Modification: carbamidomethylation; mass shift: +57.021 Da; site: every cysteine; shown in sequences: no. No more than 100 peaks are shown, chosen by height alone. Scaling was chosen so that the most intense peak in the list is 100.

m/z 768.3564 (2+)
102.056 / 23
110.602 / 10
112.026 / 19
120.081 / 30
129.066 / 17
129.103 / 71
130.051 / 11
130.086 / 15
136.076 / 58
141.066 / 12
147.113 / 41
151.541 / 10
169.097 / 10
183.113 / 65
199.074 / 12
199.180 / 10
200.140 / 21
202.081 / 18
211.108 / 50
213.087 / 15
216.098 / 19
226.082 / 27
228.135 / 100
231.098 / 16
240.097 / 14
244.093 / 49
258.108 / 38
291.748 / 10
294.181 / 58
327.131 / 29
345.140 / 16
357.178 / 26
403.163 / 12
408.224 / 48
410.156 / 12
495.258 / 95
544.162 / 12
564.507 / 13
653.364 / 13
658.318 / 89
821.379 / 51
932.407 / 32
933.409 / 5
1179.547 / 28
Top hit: LNETEQYYSNFK
Reliability: high, 99%
Modified residues: none
Theoretical neutral mass: 1534.6940 Da
Precursor error: +2.8 ppm
Backbone bonds with an ion: 8 of 11
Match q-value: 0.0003
Residues whose order the peaks leave open: L1-N2, T4-Q6
Matched peaks: 147.113 y1, 294.181 y2, 408.224 y3, 495.258 y4, 658.318 y5, 821.379 y6, 1179.547 y9, 228.135 b2, 357.178 b3, 129.103 y1-H2O, 130.086 y1-NH3, 932.407 y7-NH3, 211.108 b2-NH3, 200.140 a2, 202.081 SN internal, 213.087 ET-H2O internal, 216.098 NE-CO internal, 226.082 NE-H2O internal, 231.098 ET internal, 240.097 EQ-H2O internal, 244.093 NE internal, 258.108 EQ internal, 327.131 NET-H2O internal, 345.140 NET internal, 102.056 Imm-E, 120.081 Imm-F, 136.076 Imm-Y, 933.409 y7-NH3 isotope

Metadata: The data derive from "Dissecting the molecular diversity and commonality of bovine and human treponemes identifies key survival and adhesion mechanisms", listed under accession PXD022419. Cell pellets lysed in SDS/DTT with heating and sonication, FASP digestion with trypsin, desalted; nanoLC on a 50 cm C18 column with a 90 min gradient; Q Exactive data-dependent top-10 HCD. Recorded for this sample: organism: Treponema pedis; material: cell pellet. The proteins were cleaved with trypsin. Mass spectrometer: Q Exactive.